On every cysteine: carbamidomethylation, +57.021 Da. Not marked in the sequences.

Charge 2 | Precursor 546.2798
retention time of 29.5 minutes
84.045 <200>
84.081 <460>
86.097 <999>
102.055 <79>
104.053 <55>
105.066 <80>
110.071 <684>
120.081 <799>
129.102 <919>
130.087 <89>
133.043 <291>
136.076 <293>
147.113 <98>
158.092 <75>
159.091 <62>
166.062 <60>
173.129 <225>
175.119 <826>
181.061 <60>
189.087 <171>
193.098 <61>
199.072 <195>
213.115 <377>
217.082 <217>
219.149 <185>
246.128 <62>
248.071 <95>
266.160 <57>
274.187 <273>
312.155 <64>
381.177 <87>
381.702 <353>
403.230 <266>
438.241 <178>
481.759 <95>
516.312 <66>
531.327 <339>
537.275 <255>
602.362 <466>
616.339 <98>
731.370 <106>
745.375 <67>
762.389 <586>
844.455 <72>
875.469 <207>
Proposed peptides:
#1 ESLCAKLDR [almost certain]
PTMs: only the fixed ones
Backbone bonds with an ion: 7 of 8
From protein: Alpha-2-macroglobulin (DPMN_107739, A0A9D4K7I7)
Location: 1754-1762
Taxon: Dreissena polymorpha
Precursor neutral mass: 1090.545 Da
Fragment assignments: 84.05 -> imm(E-H2O); 84.08 -> imm(K-NH3); 86.10 -> imm(L/I); 102.06 -> a1; 133.04 -> imm(C(cam)); 158.09 -> y1-NH3; 175.12 -> y1; 189.09 -> a2; 199.07 -> b2-H2O; 217.08 -> b2; 312.16 -> b3-H2O; 381.70 -> y6++; 403.23 -> y3; 438.24 -> y7++; 481.76 -> y8++; 531.33 -> y4; 537.28 -> p-H2O++; 602.36 -> y5; 745.38 -> y6-NH3; 762.39 -> y6; 875.47 -> y7

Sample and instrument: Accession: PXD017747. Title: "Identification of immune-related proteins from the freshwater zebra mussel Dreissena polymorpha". The sample originates from Dreissena polymorpha. Digested with trypsin. These spectra were measured on Q Exactive HF.